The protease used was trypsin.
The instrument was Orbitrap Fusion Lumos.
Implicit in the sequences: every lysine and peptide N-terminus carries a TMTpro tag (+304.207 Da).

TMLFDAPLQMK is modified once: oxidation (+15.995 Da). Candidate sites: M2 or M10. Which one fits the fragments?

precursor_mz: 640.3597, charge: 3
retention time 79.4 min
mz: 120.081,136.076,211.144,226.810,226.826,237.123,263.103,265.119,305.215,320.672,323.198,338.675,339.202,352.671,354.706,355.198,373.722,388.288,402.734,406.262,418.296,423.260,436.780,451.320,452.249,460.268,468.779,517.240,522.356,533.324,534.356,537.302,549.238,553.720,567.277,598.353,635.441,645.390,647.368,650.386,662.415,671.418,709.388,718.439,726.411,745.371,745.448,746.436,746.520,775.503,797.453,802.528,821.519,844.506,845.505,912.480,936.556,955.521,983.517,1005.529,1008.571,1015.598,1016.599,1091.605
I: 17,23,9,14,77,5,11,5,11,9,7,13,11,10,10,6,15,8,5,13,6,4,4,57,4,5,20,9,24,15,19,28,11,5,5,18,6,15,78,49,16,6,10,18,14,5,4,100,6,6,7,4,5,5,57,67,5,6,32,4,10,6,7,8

The site is M10: TMLFDAPLQM[Oxidation]K. Judged by b3 at 650.386, b5 at 912.480 and b6 at 983.517, the fit is to M10 and not to M2.

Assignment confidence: almost certain
Assignments: imm F at 120.081, whole tag at 305.215, PLQ internal at 339.202, y3-NH3++ at 355.198, b1 at 406.262, y5-CH4SO++ at 436.780, y1 at 451.320, y5-NH3++ at 460.268, y5++ at 468.779, y2-CH4SO at 534.356, b2 at 537.302, y2 at 598.353, b3 at 650.386, y3-CH4SO at 662.415, y3-NH3 at 709.388, y3 at 726.411, y4-CH4SO at 775.503, b4 at 797.453, b5 at 912.480, y5 at 936.556, a6 at 955.521, b6 at 983.517